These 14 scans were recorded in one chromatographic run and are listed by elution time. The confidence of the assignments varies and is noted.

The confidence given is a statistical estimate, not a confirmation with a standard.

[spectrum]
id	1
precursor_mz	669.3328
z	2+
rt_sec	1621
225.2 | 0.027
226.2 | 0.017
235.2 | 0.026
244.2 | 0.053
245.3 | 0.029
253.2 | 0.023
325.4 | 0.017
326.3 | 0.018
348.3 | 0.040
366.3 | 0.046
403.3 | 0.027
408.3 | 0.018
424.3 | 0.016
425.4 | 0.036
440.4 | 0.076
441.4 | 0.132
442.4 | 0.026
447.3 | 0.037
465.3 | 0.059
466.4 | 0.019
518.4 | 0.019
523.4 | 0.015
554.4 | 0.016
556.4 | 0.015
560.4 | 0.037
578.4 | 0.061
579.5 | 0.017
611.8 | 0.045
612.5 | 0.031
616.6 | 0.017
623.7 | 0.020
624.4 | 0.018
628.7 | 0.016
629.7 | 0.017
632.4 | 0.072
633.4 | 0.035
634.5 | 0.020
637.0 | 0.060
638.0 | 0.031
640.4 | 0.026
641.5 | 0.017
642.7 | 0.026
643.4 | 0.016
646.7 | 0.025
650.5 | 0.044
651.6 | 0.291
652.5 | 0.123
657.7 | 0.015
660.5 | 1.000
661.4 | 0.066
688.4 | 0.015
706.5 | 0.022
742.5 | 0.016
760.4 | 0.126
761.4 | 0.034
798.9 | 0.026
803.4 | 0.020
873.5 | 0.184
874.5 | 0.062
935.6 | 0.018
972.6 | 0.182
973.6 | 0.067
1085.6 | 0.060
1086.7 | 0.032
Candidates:
- N[Deamidated]HIVIQNDNNR: 0.99
Matched peaks:
mz,ion
225.2,a2
235.2,b2-H2O
253.2,b2
348.3,b3-H2O
366.3,b3
403.3,y3
447.3,b4-H2O
465.3,b4
466.4,b4 iso1
560.4,b5-H2O
578.4,b5
579.5,b5 iso1
632.4,y5
633.4,y5 iso1
660.5,p-H2O^2
706.5,b6
760.4,y6
761.4,y6 iso1
803.4,b7-NH3
873.5,y7
874.5,y7 iso1
935.6,b8
972.6,y8
973.6,y8 iso1
1085.6,y9
1086.7,y9 iso1

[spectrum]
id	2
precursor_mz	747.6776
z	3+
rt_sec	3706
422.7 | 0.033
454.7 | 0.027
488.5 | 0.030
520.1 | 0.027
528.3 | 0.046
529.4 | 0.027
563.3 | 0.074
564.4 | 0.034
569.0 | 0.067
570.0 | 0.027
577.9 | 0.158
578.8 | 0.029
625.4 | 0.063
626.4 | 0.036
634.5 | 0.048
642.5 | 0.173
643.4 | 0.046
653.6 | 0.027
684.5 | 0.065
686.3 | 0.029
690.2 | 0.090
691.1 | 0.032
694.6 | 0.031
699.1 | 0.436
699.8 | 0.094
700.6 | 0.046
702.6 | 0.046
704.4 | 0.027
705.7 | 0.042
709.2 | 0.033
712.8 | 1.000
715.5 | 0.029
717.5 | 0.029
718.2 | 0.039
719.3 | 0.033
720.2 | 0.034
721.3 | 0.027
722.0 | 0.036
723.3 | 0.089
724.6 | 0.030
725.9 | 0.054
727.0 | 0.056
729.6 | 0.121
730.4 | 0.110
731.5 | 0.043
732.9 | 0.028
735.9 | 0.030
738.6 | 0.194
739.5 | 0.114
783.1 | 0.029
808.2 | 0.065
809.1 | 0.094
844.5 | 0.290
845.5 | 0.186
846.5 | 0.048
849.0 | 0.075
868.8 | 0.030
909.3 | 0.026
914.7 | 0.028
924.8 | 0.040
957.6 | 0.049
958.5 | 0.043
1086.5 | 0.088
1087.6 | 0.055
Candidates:
- SSHQANPGEM[Oxidation]VEIPLNEDEK as its M+1 isotope: 0.98
Matched peaks:
mz,ion
577.9,b11^2
625.4,b6
642.5,b12^2
690.2,b13-H2O^2 or b13-NH3^2
699.1,b13^2
704.4,b7-H2O
712.8,y19-H2O^3 or y19-NH3^3
738.6,b14-H2O^2
844.5,y7
845.5,y7 iso1
957.6,y8
1086.5,y9
1087.6,y9 iso1

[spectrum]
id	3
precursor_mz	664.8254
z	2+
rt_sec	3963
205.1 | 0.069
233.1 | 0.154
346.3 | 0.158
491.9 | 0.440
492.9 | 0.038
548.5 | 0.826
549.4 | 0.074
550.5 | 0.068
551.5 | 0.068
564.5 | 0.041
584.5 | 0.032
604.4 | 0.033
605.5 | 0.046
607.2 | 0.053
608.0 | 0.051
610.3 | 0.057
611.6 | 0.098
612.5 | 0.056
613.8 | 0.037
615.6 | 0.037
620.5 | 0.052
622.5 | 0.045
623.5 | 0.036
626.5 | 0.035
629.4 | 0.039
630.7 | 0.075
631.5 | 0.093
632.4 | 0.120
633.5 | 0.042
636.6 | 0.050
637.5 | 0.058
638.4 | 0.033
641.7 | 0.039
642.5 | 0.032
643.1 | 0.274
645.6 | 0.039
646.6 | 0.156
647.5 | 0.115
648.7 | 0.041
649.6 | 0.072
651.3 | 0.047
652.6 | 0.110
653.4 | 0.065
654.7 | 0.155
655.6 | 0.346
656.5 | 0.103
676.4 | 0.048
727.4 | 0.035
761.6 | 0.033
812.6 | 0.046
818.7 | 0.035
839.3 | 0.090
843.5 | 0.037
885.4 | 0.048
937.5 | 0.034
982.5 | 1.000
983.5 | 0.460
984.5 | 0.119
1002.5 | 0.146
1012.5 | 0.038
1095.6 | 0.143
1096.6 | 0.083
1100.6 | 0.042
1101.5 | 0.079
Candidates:
- TMLPSQC[Carbamidomethyl]SYLK as its M+1 isotope: 0.98
Matched peaks:
mz,ion
205.1,a2
233.1,b2
346.3,b3
491.9,y8^2
548.5,y9^2
655.6,p-H2O^2
885.4,y7
982.5,y8
983.5,y8 iso1
1095.6,y9
1096.6,y9 iso1

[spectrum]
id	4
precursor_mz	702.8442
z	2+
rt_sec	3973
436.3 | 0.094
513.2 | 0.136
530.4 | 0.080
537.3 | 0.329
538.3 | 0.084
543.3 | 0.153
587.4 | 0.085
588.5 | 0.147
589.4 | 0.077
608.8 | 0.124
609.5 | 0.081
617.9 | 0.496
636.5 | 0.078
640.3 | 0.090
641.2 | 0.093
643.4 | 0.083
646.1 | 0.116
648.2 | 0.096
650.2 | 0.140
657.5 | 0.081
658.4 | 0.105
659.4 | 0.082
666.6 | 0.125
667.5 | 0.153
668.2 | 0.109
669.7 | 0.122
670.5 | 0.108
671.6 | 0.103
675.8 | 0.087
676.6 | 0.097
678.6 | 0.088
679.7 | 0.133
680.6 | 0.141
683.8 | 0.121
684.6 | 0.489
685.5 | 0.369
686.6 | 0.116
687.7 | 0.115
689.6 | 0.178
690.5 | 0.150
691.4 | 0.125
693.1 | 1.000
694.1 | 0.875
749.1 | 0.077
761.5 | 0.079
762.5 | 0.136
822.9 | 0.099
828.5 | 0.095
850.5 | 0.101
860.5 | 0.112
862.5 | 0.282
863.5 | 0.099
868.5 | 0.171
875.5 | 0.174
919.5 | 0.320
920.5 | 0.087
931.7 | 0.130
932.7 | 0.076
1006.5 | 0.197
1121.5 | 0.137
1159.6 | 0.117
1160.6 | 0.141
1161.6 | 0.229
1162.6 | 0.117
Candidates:
- AVLDSGPDITSC[Carbamidomethyl]R[Methyl]: 0.85
Matched peaks:
mz,ion
436.3,y3
537.3,y4
538.3,y4 iso1
543.3,b6
617.9,y11^2
640.3,b7
667.5,y12^2
850.5,b9-H2O
862.5,y7
863.5,y7 iso1
868.5,b9
919.5,y8
920.5,y8 iso1
1006.5,y9
1121.5,y10

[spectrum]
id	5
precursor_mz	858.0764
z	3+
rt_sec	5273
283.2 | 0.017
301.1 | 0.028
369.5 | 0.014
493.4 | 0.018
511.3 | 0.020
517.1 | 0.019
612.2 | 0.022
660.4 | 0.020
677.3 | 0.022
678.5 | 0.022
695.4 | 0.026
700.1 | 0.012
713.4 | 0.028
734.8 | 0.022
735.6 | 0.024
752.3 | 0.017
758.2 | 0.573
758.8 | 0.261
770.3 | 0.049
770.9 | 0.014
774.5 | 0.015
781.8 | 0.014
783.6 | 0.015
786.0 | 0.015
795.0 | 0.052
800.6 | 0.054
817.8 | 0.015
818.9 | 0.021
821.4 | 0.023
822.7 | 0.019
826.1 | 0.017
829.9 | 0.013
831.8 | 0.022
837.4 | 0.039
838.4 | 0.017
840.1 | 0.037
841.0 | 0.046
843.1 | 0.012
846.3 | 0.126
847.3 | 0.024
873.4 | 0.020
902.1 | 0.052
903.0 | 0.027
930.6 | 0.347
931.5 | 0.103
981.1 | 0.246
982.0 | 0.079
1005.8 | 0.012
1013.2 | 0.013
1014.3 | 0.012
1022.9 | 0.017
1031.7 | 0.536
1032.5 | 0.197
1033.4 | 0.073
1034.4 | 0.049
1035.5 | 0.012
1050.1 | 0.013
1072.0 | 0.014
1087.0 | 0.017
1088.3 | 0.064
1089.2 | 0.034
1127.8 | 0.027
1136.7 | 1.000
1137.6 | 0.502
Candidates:
- N[Deamidated]GQPITTGGNYETTYIEGASDKVR: 0.85
Matched peaks:
mz,ion
301.1,b3
612.2,b6
695.4,b7-H2O
713.4,b7
734.8,y13^2
758.2,y21^3
770.3,b8
873.4,y15^2
902.1,y16^2
930.6,y17^2
981.1,y18^2
1031.7,y19^2
1088.3,y20^2
1136.7,y21^2

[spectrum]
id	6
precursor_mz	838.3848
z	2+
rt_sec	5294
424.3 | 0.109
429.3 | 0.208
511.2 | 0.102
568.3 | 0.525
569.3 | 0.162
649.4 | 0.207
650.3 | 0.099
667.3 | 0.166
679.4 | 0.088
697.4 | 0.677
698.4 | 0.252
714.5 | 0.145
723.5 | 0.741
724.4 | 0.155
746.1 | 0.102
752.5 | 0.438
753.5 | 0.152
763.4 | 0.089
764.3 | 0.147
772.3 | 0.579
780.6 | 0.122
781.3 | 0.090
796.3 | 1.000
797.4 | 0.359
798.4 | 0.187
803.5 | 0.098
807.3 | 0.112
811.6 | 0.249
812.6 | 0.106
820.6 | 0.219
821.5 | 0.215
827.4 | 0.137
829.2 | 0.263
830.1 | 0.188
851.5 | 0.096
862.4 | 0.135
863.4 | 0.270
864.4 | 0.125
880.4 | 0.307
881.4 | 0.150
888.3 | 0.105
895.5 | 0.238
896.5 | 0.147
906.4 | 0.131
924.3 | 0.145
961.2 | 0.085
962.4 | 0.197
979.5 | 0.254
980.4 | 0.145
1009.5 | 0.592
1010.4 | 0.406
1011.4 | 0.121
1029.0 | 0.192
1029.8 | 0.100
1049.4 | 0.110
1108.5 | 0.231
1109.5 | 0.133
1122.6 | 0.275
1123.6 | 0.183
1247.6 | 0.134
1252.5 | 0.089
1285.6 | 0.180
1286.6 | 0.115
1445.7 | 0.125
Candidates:
- DIC[Carbamidomethyl]FIGC[Carbamidomethyl]EQYKNK as its M+1 isotope: 0.55
- DLKC[Carbamidomethyl]DYTLSEEFR: 0.15
The fragments do not clearly separate these candidates.
Matched peaks, assuming the first:
mz,ion
649.4,b5
650.3,b5 iso1
780.6,y12^2
829.2,p-H2O^2
1009.5,y8-NH3
1010.4,y8-NH3 iso1
1122.6,y9-NH3

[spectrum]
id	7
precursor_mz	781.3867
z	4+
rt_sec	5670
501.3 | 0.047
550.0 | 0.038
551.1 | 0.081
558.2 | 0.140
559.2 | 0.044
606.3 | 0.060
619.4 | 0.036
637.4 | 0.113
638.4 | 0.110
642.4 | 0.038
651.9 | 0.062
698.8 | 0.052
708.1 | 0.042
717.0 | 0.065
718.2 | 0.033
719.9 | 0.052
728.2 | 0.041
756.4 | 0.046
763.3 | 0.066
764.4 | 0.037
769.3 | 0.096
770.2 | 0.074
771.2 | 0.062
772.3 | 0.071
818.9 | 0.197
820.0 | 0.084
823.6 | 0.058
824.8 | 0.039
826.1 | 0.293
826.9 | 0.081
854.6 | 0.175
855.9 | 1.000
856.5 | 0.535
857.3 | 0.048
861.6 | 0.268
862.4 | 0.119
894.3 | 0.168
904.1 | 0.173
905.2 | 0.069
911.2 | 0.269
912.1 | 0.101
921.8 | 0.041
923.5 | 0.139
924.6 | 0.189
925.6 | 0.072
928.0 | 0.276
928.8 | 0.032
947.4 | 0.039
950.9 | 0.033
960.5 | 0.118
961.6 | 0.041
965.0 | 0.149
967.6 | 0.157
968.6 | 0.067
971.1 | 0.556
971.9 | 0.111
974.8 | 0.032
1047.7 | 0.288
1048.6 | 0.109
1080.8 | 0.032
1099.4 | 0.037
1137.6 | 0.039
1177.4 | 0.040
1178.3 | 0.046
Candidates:
- VIETDPNPYC[Carbamidomethyl]IVAPDTVIHC[Carbamidomethyl]EGE[Methyl]PVKR: 0.45
- VIETDPNPYC[Carbamidomethyl]IVAPDTVIHC[Carbamidomethyl]E[Methyl]GEPVKR: 0.15
- VIETDPNPYC[Carbamidomethyl]IVAPDTVIHC[Carbamidomethyl]EGEPVK[Methyl]R: 0.10
The doubt is over which residue is modified.
Matched peaks, assuming the first:
mz,ion
551.1,y14^3
558.2,b5
559.2,b5 iso1
637.4,b6-H2O
642.4,y5
769.3,b7
826.1,y14^2
855.9,y22^3
861.6,y15^2
894.3,y23^3
911.2,y16^2
928.0,y24^3
967.6,y17^2
971.1,y25^3
1047.7,y18^2

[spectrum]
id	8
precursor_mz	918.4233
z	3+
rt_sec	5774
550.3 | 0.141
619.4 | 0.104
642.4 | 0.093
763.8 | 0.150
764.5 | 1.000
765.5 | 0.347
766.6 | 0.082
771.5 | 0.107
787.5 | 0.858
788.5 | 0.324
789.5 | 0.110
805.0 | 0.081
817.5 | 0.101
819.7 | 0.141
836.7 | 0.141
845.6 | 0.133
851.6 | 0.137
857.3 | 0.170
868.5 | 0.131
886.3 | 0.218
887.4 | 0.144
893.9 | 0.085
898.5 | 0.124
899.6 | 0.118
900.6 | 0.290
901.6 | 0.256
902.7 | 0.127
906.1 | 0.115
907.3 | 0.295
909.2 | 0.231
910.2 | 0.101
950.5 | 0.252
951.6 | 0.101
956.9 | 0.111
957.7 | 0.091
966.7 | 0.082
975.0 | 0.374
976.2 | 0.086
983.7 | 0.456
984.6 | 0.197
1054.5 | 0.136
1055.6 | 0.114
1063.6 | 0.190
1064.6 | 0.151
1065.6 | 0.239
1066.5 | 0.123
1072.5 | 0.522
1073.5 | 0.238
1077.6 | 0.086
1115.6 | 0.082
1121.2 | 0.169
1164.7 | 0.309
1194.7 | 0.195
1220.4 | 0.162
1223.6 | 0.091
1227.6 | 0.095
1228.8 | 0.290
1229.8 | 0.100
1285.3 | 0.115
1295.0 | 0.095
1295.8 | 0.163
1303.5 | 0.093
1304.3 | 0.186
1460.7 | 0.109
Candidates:
- AYHEQLSVGEITN[Deamidated]SC[Carbamidomethyl]FEPANQMVK: 0.45
- AYHEQLSVGEITNSC[Carbamidomethyl]FEPANQMVK as its M+1 isotope: 0.20
- AYHEQ[Deamidated]LSVGEITNSC[Carbamidomethyl]FEPANQMVK: 0.15
Matched peaks, assuming the first:
mz,ion
619.4,y5
763.8,y13^2
787.5,y7
788.5,y7 iso1
898.5,y8-H2O
975.0,b17-H2O^2
983.7,b17^2
1063.6,y9
1064.6,y9 iso1
1223.6,y10
1227.6,b11
1304.3,b23^2

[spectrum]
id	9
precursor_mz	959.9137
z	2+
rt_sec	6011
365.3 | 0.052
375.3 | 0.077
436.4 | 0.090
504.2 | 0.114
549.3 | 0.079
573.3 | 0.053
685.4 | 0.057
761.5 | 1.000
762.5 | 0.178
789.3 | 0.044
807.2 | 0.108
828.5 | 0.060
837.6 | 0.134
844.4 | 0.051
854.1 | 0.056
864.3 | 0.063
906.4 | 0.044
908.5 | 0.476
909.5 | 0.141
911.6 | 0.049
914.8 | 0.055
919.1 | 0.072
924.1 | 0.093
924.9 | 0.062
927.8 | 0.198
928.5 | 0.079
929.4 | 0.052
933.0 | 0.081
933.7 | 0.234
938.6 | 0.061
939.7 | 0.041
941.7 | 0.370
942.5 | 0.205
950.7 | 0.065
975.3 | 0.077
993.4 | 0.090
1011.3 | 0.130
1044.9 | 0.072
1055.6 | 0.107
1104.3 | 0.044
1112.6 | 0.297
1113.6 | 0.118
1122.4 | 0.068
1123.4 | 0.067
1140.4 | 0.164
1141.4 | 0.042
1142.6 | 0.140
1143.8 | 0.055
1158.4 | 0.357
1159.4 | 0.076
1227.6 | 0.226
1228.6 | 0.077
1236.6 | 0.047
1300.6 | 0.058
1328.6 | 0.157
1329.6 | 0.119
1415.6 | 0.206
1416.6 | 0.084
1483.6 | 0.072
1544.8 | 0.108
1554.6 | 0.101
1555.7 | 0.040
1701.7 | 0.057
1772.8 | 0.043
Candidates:
- C[Propionamide]AEESTDGFM[Oxidation]PDLAFAK: 0.70
Matched peaks:
mz,ion
365.3,y3
375.3,b3
436.4,y4
504.2,b4
549.3,y5
573.3,b5-H2O
761.5,y7
762.5,y7 iso1
789.3,b7-H2O
807.2,b7
837.6,y15^2
864.3,b8
908.5,y8
909.5,y8 iso1
993.4,b9-H2O
1011.3,b9
1055.6,y9
1112.6,y10
1113.6,y10 iso1
1140.4,b10-H2O
1158.4,b10
1159.4,b10 iso1
1227.6,y11
1228.6,y11 iso1
1328.6,y12
1329.6,y12 iso1
1415.6,y13
1416.6,y13 iso1
1483.6,b13
1544.8,y14
1554.6,b14
1555.7,b14 iso1
1701.7,b15
1772.8,b16

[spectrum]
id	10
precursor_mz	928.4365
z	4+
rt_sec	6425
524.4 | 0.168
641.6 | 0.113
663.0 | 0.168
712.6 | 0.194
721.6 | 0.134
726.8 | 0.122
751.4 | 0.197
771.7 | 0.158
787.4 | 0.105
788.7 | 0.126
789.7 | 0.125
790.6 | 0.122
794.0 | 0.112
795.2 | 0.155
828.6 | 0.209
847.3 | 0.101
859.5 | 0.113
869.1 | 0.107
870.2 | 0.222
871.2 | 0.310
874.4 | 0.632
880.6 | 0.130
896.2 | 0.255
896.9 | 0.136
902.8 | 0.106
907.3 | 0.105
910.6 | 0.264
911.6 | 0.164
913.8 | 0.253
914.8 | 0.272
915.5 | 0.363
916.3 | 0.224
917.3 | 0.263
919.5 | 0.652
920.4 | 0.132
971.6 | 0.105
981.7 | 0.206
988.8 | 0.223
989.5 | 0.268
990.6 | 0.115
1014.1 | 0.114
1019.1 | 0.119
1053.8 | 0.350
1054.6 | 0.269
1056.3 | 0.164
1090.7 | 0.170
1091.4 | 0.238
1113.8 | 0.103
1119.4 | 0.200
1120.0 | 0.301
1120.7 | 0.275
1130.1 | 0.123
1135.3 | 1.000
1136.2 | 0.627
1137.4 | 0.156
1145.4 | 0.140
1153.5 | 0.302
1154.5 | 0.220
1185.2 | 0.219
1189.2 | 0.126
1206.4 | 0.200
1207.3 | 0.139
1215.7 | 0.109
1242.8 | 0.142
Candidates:
- ESHSSQLSDKENVYEIQFHAVKPEDMEEYLK as its M+1 isotope: 0.30
- ESHSSQLSDKENVYEIQ[Deamidated]FHAVKPEDMEEYLK: 0.20
- ESHSSQLSDKEN[Deamidated]VYEIQFHAVKPEDMEEYLK: 0.10
Matched peaks, assuming the first:
mz,ion
721.6,b13^2
871.2,y21^3
1053.8,y17^2
1056.3,y8
1130.1,b19^2
1135.3,y18^2
1153.5,y9
1154.5,y9 iso1

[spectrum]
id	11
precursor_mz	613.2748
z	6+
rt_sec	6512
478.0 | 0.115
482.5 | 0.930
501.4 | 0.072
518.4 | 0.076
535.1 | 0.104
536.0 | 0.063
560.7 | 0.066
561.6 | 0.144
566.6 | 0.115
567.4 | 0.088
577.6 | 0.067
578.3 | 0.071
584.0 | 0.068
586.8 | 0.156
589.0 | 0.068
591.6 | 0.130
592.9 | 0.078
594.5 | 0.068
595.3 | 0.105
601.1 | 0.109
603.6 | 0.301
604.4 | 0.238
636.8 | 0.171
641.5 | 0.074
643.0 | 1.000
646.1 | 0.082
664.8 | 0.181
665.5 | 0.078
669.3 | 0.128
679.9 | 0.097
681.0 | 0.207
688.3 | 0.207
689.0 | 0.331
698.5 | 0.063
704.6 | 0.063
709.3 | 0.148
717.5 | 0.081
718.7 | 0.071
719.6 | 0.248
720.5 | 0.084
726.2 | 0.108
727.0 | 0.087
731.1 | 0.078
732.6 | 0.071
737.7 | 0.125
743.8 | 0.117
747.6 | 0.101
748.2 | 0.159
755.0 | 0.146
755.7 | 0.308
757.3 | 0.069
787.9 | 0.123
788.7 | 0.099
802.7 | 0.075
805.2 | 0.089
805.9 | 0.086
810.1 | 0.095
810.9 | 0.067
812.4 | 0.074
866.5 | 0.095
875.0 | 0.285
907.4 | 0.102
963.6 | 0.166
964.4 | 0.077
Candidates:
- KPDDWDDEMDGEWEPPQIDNPEYKGEWKPK as its M+1 isotope: 0.25
Matched peaks:
mz,ion
643.0,y16^3
669.3,y5-H2O
717.5,b12^2
757.3,b6
875.0,b14^2

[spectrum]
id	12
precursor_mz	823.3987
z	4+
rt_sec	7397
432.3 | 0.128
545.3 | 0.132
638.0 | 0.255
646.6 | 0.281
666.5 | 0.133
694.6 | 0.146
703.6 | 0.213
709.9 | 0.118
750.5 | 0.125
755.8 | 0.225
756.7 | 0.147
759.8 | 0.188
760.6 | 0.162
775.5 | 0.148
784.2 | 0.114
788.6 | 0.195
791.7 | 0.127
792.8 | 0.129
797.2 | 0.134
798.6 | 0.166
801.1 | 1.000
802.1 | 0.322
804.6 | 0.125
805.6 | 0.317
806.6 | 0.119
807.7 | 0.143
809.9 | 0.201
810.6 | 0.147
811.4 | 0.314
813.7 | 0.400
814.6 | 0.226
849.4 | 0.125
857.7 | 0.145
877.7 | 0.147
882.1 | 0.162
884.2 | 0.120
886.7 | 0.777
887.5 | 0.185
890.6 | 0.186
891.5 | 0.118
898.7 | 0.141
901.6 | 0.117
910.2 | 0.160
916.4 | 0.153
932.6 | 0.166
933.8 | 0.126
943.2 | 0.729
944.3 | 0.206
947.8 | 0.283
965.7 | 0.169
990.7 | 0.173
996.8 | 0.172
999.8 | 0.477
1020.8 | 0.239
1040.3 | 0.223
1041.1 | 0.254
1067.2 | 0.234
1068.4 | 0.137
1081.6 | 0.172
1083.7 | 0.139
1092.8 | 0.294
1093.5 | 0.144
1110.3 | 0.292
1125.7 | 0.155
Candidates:
- EADRVLDNESYLLNM[Oxidation]PHGLPSFETIEAGR as its M+1 isotope: 0.50
- EADRVLDNESYLLN[Deamidated]M[Oxidation]PHGLPSFETIEAGR: 0.20
- EADRVLDN[Deamidated]ESYLLNM[Oxidation]PHGLPSFETIEAGR: 0.05
Matched peaks, assuming the first:
mz,ion
432.3,y4
545.3,y5
703.6,b12^2
755.8,y14^2
775.5,y7
886.7,y16^2
890.6,b15^2
943.2,y17^2
999.8,y18^2
1092.8,b19^2

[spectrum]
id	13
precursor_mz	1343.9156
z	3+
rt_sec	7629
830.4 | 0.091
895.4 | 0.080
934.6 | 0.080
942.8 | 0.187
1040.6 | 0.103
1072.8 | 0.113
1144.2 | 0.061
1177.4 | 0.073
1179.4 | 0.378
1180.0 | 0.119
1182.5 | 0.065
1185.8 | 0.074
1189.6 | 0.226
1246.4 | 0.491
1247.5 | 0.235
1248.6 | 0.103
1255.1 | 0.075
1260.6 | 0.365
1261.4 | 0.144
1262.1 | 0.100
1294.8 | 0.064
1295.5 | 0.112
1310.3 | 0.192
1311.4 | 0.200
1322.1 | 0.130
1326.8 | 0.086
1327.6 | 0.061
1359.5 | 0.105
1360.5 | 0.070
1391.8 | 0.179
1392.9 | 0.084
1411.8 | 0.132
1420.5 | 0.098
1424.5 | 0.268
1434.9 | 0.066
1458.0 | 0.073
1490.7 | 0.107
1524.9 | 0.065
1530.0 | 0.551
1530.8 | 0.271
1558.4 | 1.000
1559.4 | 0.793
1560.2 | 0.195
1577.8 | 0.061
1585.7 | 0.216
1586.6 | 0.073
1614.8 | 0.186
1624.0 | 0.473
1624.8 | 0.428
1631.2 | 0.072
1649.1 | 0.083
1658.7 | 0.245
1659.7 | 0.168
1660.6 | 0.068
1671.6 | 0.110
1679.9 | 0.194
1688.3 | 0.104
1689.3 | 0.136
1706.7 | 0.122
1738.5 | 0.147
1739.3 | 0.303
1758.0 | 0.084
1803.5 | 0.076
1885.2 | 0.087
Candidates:
- EYMETQMGPDYYYGRPYPQ[Deamidated]PAMIGPYVYDM[Oxidation]ETR as its M+1 isotope: 0.65
- EYMETQMGPDYYYGRPYPQPAMIGPYVYDM[Oxidation]ETR as its M+2 isotope: 0.25
The extra dalton could be deamidation or an isotope peak.
Matched peaks, assuming the first:
mz,ion
830.4,y6
942.8,y16^2 or b15^2
1072.8,b17^2 or y18^2
1179.4,y20^2
1182.5,b10
1185.8,b19^2
1189.6,y9
1246.4,y10
1247.5,y10 iso1
1326.8,b22-H2O^2
1359.5,y11
1360.5,y11 iso1
1411.8,b24-H2O^2
1420.5,b24^2
1424.5,y23^2
1490.7,y12
1530.0,y25^2
1558.4,y26^2
1624.0,y27^2
1658.7,y14
1659.7,y14 iso1
1671.6,b13
1688.3,y28^2
1803.5,y30^2

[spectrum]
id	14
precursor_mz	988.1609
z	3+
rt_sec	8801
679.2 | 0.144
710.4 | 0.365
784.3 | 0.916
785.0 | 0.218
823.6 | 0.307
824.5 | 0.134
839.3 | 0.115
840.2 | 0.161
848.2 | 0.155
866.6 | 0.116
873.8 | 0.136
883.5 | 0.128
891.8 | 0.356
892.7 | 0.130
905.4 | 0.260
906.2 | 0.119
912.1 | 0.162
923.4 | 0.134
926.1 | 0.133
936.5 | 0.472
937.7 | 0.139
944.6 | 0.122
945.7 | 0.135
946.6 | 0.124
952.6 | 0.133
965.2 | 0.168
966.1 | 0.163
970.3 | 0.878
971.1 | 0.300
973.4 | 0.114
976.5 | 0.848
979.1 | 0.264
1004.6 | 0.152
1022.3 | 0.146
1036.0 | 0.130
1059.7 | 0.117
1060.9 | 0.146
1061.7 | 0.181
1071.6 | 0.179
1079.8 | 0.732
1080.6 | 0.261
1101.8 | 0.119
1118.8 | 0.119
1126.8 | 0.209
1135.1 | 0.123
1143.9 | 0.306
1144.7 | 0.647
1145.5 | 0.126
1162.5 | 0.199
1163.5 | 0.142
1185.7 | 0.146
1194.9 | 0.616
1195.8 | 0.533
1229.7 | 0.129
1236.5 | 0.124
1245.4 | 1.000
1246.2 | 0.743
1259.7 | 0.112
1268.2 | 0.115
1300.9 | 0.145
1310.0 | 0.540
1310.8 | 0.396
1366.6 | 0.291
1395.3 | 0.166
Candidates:
- ETIETTEDNFSQPLKEYILYTDAIK as its M+1 isotope: 0.85
- ETIETTEDNFSQ[Deamidated]PLKEYILYTDAIK: 0.05
- ETIETTEDN[Deamidated]FSQPLKEYILYTDAIK: 0.05
The extra dalton could be deamidation or an isotope peak.
Matched peaks, assuming the first:
mz,ion
710.4,y6
784.3,y13^2
823.6,y7
824.5,y7 iso1
848.2,y14^2
891.8,y15^2
936.5,y8
937.7,y8 iso1
965.2,y16^2
1022.3,y17^2
1079.8,y18^2
1126.8,b19^2
1143.9,y19^2
1162.5,b10-H2O
1163.5,b10-H2O iso1
1194.9,y20^2
1245.4,y21^2
1310.0,y22^2
1366.6,y23^2

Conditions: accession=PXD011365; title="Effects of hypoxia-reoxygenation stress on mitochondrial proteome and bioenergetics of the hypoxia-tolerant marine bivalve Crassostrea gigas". organism=Magallana gigas. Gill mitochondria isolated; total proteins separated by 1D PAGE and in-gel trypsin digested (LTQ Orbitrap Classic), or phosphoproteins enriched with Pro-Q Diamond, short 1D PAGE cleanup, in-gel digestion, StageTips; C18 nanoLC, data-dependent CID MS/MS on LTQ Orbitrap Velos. Sample conditions: material: gill mitochondria; extract: phosphoprotein-enriched mitochondrial proteins. The peptides come from proteins digested with trypsin. Fragmentation was done with CID. MS2 resolution: low (0.5 m/z tolerance).